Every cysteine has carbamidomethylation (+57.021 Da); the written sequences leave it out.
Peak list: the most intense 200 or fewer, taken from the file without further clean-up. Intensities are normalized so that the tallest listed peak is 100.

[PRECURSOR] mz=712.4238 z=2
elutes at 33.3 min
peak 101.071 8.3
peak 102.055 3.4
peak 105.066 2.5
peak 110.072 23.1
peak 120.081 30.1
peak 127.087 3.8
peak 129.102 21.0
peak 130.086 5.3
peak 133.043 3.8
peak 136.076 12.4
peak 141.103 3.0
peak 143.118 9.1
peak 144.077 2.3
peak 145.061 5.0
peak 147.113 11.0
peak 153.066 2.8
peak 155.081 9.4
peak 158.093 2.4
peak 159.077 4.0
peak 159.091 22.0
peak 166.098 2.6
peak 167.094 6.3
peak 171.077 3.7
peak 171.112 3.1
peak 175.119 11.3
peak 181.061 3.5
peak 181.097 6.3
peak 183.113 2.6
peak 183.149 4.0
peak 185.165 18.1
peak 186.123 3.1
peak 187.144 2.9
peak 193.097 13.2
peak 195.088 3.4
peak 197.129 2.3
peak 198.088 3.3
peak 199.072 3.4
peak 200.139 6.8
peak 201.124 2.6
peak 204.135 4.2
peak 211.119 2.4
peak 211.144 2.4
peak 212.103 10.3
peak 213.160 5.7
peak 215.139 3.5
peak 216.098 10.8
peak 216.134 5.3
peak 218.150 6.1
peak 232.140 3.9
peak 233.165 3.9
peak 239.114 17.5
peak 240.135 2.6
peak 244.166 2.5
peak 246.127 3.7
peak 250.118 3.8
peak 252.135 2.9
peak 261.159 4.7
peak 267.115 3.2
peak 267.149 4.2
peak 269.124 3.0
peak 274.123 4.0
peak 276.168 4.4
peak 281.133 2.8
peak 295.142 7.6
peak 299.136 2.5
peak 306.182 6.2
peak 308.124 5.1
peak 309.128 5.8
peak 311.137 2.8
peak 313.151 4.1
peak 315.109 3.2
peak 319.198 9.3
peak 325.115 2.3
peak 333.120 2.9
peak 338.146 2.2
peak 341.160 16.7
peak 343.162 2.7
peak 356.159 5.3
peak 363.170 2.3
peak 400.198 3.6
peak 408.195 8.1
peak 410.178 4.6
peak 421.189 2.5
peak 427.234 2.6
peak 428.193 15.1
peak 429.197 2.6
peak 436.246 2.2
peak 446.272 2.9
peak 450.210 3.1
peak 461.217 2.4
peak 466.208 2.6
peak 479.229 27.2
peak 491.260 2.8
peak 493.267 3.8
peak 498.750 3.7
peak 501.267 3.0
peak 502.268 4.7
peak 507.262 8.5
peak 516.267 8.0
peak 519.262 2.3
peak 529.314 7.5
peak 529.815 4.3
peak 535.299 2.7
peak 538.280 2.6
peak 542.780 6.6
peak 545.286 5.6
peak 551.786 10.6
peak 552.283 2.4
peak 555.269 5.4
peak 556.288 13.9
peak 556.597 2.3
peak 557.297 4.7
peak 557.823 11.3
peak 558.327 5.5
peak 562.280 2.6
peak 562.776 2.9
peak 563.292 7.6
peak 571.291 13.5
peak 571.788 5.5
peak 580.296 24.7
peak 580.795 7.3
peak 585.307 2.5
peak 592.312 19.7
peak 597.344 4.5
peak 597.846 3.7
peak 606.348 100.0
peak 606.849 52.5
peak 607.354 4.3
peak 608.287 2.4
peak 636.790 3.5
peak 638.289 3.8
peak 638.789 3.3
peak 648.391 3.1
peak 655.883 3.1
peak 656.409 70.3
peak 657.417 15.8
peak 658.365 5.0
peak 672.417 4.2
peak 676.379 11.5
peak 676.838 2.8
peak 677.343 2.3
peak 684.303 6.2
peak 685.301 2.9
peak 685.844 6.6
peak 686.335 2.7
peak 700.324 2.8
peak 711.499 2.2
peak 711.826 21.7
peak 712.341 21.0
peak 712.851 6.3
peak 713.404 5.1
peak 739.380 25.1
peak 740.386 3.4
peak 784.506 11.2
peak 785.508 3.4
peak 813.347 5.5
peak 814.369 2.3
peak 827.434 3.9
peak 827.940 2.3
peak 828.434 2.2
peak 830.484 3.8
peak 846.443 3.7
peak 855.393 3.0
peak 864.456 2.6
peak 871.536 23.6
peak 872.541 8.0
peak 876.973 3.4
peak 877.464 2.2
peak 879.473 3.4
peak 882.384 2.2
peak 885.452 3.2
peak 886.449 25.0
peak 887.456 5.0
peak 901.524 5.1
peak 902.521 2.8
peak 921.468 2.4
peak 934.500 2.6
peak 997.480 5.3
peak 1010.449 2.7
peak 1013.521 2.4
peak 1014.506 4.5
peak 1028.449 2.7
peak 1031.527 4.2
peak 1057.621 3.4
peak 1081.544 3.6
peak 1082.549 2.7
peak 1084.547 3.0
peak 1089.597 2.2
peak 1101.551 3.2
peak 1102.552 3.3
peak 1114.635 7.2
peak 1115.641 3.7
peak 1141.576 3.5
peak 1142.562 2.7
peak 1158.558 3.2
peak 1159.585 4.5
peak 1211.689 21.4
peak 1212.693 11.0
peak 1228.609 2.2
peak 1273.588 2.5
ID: LVPGWSKPITIGR (confidence 0.99)
Modified residues: none
Precursor mass error: -1.2 ppm
Intensity explained: 35%
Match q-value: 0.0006
Species: Equus caballus
Ions assigned:
* 606.348 = y11++
* 656.409 = y6+
* 606.849 = y11++ isotope
* 871.536 = y8+
* 159.091 = Imm-W
* 1211.689 = y11+
* 185.165 = a2+
* 341.160 = internal-PGW
* 657.417 = y6+ isotope
* 428.193 = internal-PGWS
* 556.288 = internal-PGWSK
* 557.823 = y10++
* 175.119 = y1+
* 784.506 = y7+
* 1212.693 = y11+ isotope
* 872.541 = y8+ isotope
* 529.314 = y9++
* 1114.635 = y10+
* 213.160 = b2+
* 558.327 = y10++ isotope
* 597.344 = y11-H2O++
* 607.354 = y11++ 2nd isotope
* 529.815 = y9++ isotope
* 232.140 = y2+
* 1115.641 = y10+ isotope
* 597.846 = y11-H2O++ isotope
* 1057.621 = y9+
* 785.508 = y7+ isotope
* 655.883 = y12++
* 446.272 = y4+
* 535.299 = b5-H2O+
* 429.197 = internal-PGWS isotope
* 158.093 = y1-NH3+

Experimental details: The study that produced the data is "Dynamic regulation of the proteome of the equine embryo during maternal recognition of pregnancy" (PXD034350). The sample was taken from Equus caballus. Sample conditions: material: embryo (conceptus). Digest: trypsin. Fragmentation: HCD; instrument: Q Exactive HF.